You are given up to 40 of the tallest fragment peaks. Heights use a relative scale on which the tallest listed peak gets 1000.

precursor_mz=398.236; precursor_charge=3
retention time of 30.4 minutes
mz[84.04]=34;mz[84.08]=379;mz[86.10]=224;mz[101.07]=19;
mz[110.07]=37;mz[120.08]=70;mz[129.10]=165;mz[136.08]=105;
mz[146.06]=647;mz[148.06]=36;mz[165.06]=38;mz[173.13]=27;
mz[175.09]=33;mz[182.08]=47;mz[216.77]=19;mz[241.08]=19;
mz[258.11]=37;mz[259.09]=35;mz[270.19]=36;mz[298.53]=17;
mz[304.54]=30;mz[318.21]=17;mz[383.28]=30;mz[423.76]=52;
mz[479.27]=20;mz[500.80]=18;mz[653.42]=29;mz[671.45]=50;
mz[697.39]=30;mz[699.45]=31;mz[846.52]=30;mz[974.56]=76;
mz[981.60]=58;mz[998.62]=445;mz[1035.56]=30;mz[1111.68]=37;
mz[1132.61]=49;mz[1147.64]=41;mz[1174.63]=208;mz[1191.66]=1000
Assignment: KM(ox)APALRKVY (tentative, 60%)
Labelled peaks: 182.08: y1; 846.52: y7; 423.76: y7++; 84.08: imm(K-NH3); 86.10: imm(L/I); 136.08: imm(Y)

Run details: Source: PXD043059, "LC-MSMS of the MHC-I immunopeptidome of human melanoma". Organism of origin: Homo sapiens. Sample details: extract: MHC class I immunoprecipitated peptides. The peptides went into the measurement without being digested by a protease. The mass spectrometer was orbitrap.